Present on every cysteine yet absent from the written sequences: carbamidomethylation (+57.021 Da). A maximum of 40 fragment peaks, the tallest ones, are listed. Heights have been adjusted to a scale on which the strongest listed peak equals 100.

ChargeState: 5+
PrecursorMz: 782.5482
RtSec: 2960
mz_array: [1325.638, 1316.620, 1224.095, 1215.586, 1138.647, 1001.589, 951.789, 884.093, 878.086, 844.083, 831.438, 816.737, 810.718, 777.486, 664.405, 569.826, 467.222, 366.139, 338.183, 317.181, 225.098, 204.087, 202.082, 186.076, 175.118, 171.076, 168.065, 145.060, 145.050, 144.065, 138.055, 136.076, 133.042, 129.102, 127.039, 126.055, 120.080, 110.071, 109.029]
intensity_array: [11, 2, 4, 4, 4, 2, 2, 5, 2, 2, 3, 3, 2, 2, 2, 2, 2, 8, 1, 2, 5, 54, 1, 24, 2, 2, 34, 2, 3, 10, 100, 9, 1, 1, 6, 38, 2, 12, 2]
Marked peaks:
y(5) 664.405
y(6) 777.486
y(8) 1001.589
y(9) 1138.647
y(9)^2 569.826
b(2) 225.098
b(3) 338.183
b(4) 467.222
y(1)-H2O 129.102
oxonium HexNAc fragment 138.055
oxonium HexNAc fragment 144.065
oxonium HexNAc-2H2O 168.065
oxonium HexNAc-H2O 186.076
oxonium HexNAc 204.087
oxonium HexHexNAc 366.139
Y1^3 884.093
Y2^3 951.789
Y0^2 1224.095
Y1^2 1325.638
imm. H 110.071
imm. F 120.080
Possible identities: {"HSIEHFNN[Glycan:HexNAc4Hex4]NTDHSHLFTLRK via the M+1 peak": "high"}
Modifications: an N-glycan of composition HexNAc4Hex4 on N8
Chemical formula: C163H251N39O72
Theoretical neutral mass: 3906.7178 Da
Explained intensity: 77%
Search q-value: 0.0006
Source protein: Kininogen-1 (Kng1, O08677)
Residues: 161-180
Organism: Mus musculus
Measured neutral mass: 3907.705 Da (M+1 peak)
Order not shown by the fragments: H1-S2, H5-D11, S13-H14, F16-K20

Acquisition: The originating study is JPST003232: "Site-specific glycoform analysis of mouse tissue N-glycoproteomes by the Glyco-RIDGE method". Origin (species): Mus musculus. The sample: material: stomach. Enzymatic digestion was performed using trypsin. The instrument used was LTQ Orbitrap Velos.